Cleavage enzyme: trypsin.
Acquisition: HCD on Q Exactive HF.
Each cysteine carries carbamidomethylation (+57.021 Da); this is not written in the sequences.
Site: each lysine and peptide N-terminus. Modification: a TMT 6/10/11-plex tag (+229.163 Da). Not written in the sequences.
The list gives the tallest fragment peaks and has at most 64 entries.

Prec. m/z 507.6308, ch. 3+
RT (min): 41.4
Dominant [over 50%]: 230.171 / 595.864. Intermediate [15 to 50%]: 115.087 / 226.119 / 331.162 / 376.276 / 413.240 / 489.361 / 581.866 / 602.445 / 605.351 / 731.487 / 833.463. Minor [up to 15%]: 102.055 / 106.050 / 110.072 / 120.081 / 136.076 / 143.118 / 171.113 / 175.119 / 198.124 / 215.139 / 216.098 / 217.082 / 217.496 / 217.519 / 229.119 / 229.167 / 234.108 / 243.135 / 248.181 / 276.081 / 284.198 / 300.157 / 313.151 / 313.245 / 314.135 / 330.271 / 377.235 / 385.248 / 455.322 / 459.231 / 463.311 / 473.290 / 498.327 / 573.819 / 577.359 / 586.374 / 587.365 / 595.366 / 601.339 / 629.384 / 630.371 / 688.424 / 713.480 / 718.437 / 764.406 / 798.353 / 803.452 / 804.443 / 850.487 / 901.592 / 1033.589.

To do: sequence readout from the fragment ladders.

A neutral mass of 1519.871 Da follows from the precursor at m/z 507.6308 with charge 3+.

From the C-terminus, the y series, with water plus one proton (19.018) as its origin:
y1 106.050: +87.032 = S
y2 234.108: +128.058 = Q
y3 331.162: +97.054 = P
y4 688.424: +357.262 = K(+229.16)
y5 803.452: +115.028 = D
Going from the last y ion to the whole peptide (MH+): 717.43 = a gap, left open

In the b series, reading runs from the N-terminus and begins at a proton (1.007):
b1 377.235: +376.228 = F with the terminal +229.16
b3 605.351: +228.116 = a gap that fits D + L/I, or E + V (order open)
b4 718.437: +113.086 = L/I
b5 833.463: +115.026 = D

Together the steps give F[228.116 Da]LDKPQS, with each open stretch written as its mass. L is written for L/I.

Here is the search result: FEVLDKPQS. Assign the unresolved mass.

EV weighs 228.111, for the gap of 228.116.
Whole peptide: calculated 1519.865 Da, measured 1519.871.

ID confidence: 0.99
Assigned peaks: immonium E 102.055; y(1) 106.050; immonium F 120.081; y(2)-H2O 216.098; y(2)-NH3 217.082; intact tag 230.171; y(2) 234.108; y(3)-H2O 313.151; y(3)-NH3 314.135; y(3) 331.162; b(1) 377.235; a(3) 577.359; int LDK 586.374; b(6)++ 595.864; b(3) 605.351; y(4) 688.424; b(4) 718.437; y(5) 803.452; b(5) 833.463